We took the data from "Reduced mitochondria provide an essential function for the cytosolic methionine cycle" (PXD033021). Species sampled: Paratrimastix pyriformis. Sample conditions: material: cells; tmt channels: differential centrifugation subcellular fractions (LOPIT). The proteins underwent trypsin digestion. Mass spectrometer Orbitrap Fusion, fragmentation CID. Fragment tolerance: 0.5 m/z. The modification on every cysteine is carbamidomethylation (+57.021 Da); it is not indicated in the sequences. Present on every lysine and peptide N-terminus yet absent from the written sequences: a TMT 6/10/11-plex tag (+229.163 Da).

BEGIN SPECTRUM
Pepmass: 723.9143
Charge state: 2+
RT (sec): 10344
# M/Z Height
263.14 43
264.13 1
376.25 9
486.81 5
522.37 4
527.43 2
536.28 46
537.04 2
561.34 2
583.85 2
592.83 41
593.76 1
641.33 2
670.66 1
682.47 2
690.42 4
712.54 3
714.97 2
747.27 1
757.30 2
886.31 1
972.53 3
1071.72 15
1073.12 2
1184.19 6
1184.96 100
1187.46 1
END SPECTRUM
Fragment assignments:
y2	263.14
y3	376.25
b4	690.42
b7	972.53
b8	1071.72
b9	1184.96
Rank 1: FLAEGPQVLPF (high)
Monoisotopic mass: 1445.8121 Da | Mass error: +1.3 ppm | Share of listed intensity explained: 58% | Cleavages seen: 4 of 10 | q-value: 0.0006 | Protein: Dynein heavy chain 17 (PAPYR_7802, A0ABQ8UEL3) | Termini: one end was not made by the enzyme